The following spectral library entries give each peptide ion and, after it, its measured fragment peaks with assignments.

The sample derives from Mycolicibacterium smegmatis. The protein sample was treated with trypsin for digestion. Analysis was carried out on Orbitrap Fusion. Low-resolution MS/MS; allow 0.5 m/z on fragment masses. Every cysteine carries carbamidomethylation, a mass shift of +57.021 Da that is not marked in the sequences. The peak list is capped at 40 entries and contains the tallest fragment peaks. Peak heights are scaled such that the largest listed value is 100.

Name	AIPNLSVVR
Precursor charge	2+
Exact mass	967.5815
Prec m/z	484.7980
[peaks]
(120.2 11)
(128.2 17)
(129.1 11)
(143.1 22)
(147.1 10)
(155.1 10)
(157.1 67) a2
(167.1 13) b2-H2O
(173.1 23)
(175.2 41) y1
(176.2 9)
(184.0 18)
(185.0 22) b2
(187.1 10)
(199.1 22)
(200.1 13)
(201.1 15)
(202.0 10)
(212.2 43)
(227.1 26)
(274.2 12) y2
(367.1 13)
(372.1 11)
(373.2 19) y3
(374.3 13)
(377.3 11)
(384.4 39)
(393.0 55) y7(2+)
(460.3 60) y4
(541.3 54)
(573.4 67) y5
(574.4 10) y5 M+1
(669.4 24) y6-H2O
(670.4 42)
(687.4 84) y6
(688.4 11) y6 M+1
(767.4 44)
(768.5 14)
(784.5 100) y7
(785.6 25) y7 M+1
How sure: 99%

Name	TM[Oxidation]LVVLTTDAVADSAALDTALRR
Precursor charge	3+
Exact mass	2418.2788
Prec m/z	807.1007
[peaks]
(120.2 10)
(136.1 34)
(157.0 15) y1-H2O
(159.1 14)
(175.1 29) y1
(185.2 22)
(213.2 10)
(214.0 24)
(227.1 10)
(249.1 56) b2
(362.2 46) b3
(363.2 10) b3 M+1
(411.3 12)
(461.3 13) b4
(532.5 13)
(537.5 34) y10(2+)
(595.3 12) y11(2+)
(616.4 23) y5
(715.6 46) y14(2+)
(777.4 10)
(821.4 35)
(823.7 24) y16(2+)
(824.5 14)
(874.2 39) y17(2+)
(874.9 17)
(930.7 51) y18(2+)
(931.5 19)
(968.4 25) y9-H2O
(980.3 100) y19(2+)
(981.0 36)
(986.2 12)
(1029.9 34) y20(2+)
(1030.6 20)
(1064.5 28)
(1065.3 10)
(1086.5 40) y21(2+)
(1087.2 16)
(1131.6 17)
(1177.6 21)
(1244.6 11)
How sure: 99%